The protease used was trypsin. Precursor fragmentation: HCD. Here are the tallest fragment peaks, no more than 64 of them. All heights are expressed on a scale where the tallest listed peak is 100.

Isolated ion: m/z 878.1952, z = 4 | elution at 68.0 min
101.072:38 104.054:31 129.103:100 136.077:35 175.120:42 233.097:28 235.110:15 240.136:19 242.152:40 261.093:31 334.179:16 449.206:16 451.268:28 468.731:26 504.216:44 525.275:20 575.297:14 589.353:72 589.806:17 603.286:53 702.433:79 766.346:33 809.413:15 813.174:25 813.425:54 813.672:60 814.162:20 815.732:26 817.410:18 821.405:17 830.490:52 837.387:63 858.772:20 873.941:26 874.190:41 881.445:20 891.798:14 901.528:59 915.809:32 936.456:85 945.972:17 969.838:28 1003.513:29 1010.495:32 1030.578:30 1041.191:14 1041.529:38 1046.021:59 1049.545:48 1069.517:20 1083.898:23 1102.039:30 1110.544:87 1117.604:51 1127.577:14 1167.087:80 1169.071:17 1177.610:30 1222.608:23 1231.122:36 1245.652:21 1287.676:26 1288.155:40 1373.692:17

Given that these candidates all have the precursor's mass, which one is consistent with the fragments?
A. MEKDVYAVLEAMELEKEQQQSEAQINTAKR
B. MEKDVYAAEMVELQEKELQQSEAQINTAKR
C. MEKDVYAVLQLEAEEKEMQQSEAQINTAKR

Choice C, MEKDVYAVLQLEAEEKEMQQSEAQINTAKR. Matched fragment ions of the b and y series: 25 for A, 19 for B and 33 for C.

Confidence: 0.99
Annotated peaks: 175.120 -> y1; 589.353 -> y5; 702.433 -> y6; 830.490 -> y7; 901.528 -> y8; 451.268 -> y8^2; 1030.578 -> y9; 1117.604 -> y10; 1245.652 -> y11; 817.410 -> y14^2; 881.445 -> y15^2; 945.972 -> y16^2; 1010.495 -> y17^2; 1046.021 -> y18^2; 1110.544 -> y19^2; 1167.087 -> y20^2; 1231.122 -> y21^2; 1287.676 -> y22^2; 858.772 -> y22^3; 891.798 -> y23^3; 969.838 -> y25^3; 1041.191 -> y27^3; 1083.898 -> y28^3; 813.174 -> y28^4; 261.093 -> b2; 504.216 -> b4; 603.286 -> b5; 766.346 -> b6; 837.387 -> b7; 936.456 -> b8; 468.731 -> b8^2; 1049.545 -> b9; 525.275 -> b9^2; 1177.610 -> b10; 1003.513 -> b17^2; 1102.039 -> y19-17^2; 1222.608 -> y21-17^2; 233.097 -> a2; 873.941 -> prec-17^4; 235.110 -> int(YA); 242.152 -> int(LQ); 334.179 -> int(VYA); 449.206 -> int(DVYA); 101.072 -> imm Q; 104.054 -> imm M; 136.077 -> imm Y; 813.425 -> y28^4 isotope; 813.672 -> y28^4 2nd isotope; 874.190 -> prec-17^4 isotope; 1041.529 -> y27^3 isotope